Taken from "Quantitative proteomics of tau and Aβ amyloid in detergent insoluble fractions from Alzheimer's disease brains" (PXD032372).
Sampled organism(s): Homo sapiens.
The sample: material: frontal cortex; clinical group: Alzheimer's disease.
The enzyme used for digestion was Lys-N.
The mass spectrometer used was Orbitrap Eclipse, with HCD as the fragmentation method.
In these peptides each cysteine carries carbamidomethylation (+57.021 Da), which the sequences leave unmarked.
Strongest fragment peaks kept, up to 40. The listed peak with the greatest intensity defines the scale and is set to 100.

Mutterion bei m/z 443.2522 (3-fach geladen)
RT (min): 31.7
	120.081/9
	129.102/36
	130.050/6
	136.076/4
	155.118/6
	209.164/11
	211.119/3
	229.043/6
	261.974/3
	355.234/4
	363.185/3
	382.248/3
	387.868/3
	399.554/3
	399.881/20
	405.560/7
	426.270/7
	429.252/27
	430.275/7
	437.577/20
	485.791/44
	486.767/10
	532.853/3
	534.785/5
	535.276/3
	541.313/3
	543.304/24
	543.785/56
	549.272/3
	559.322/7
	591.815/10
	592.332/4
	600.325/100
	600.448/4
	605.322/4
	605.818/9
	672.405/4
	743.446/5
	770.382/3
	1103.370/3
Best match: KNDARALEAARI
How sure: 99%
Modifications: none; Elemental formula: C55H98N20O18; Calculated monoisotopic mass: 1326.7368 Da; Precursor neutral mass: 1326.735 Da
Marked peaks:
	120.081/9 ?
	129.102/36 ?
	130.050/6 ?
	136.076/4 ?
	155.118/6 ?
	209.164/11 ?
	211.119/3 ?
	229.043/6 ?
	261.974/3 ?
	355.234/4 ?
	363.185/3 ?
	382.248/3 ?
	387.868/3 ?
	399.554/3 ?
	399.881/20 ?
	405.560/7 ?
	426.270/7 ?
	429.252/27 ?
	430.275/7 y4
	437.577/20 precursor-NH3+++
	485.791/44 y9++
	486.767/10 ?
	532.853/3 ?
	534.785/5 ?
	535.276/3 ?
	541.313/3 ?
	543.304/24 y10++
	543.785/56 ?
	549.272/3 ?
	559.322/7 y5
	591.815/10 y11-NH3++
	592.332/4 ?
	600.325/100 y11++
	600.448/4 ?
	605.322/4 ?
	605.818/9 ?
	672.405/4 y6
	743.446/5 ?
	770.382/3 ?
	1103.370/3 ?